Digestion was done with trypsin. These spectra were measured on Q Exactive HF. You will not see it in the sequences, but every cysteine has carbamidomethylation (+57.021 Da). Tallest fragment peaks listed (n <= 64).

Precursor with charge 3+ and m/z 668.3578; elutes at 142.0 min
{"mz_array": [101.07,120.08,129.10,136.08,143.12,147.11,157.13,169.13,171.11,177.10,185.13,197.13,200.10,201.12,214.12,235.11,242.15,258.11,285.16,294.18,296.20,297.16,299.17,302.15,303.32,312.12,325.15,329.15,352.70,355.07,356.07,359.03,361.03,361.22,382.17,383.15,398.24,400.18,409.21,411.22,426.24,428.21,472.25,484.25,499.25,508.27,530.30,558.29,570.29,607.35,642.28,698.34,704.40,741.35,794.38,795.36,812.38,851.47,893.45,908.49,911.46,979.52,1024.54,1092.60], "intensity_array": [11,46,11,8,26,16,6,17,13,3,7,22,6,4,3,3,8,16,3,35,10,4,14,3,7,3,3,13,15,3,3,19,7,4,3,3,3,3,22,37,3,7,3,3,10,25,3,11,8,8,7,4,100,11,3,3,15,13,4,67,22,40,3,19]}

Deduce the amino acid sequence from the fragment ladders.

For the precursor at m/z 668.3578 in charge state 3+, the neutral mass is 2002.052 Da.

y series, C-terminal residue first, counted from water plus a proton (19.018):
y1 147.11: +128.09 = K
y2 294.18: +147.07 = F
y3 409.21: +115.03 = D
y4 508.27: +99.06 = V
y5 607.35: +99.08 = V
y6 704.40: +97.05 = P
y7 851.47: +147.07 = F
y8 908.49: +57.02 = G
y9 979.52: +71.03 = A
y10 1092.60: +113.08 = L/I
Step from the final y ion to the whole peptide (MH+): 910.46 = a gap, left open

b series, read from the N-terminus, beginning at a proton (1.007):
b2 171.11: +170.10 = a gap (could be A + V, or G + L/I, in either order)
b3 299.17: +128.06 = Q
b4 428.21: +129.04 = E
b5 499.25: +71.04 = A
b6 570.29: +71.04 = A
b7 698.34: +128.05 = Q
b 812.38: +114.04 = possibly N, or G + G
b 911.46: +99.08 = V
b 1024.54: +113.08 = L/I

Combined: [170.10 Da]QEAAQ[114.04 Da]VLAGFPVVDFK. These steps give only the mass of each gap. Each L may be isoleucine.

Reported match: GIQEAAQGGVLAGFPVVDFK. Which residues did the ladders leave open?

- GI: calculated 170.106, observed 170.10
- GG: calculated 114.043, observed 114.04
The whole peptide comes to 2002.052 Da, against 2002.052 measured.

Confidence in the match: confident
Peak labels: 704.40 = y6, 908.49 = y8, 120.08 = F immonium, 979.52 = y9, 411.22 = int PVVD, 294.18 = y2, 143.12 = a2, 508.27 = y4, 409.21 = y3, 197.13 = int PV, 911.46 = b10, 1092.60 = y10, 169.13 = int PV-CO, 147.11 = y1, 258.11 = int QE, 812.38 = b9, 352.70 = y6^2, 299.17 = b3, 851.47 = y7, 171.11 = b2, 329.15 = int QEA, 558.29 = int PVVDF, 101.07 = Q immonium, 129.10 = y1-H2O, 296.20 = int PVV, 499.25 = b5, 242.15 = int IQ, 570.29 = b6, 607.35 = y5, 428.21 = b4, 185.13 = int LA, 157.13 = int LA-CO, 200.10 = int AQ, 893.45 = b10-H2O, 698.34 = b7, 794.38 = b9-H2O, 214.12 = int GGV, 302.15 = int GFP, 1024.54 = b11, 426.24 = y7^2, 795.36 = b9-NH3, 400.18 = int QEAA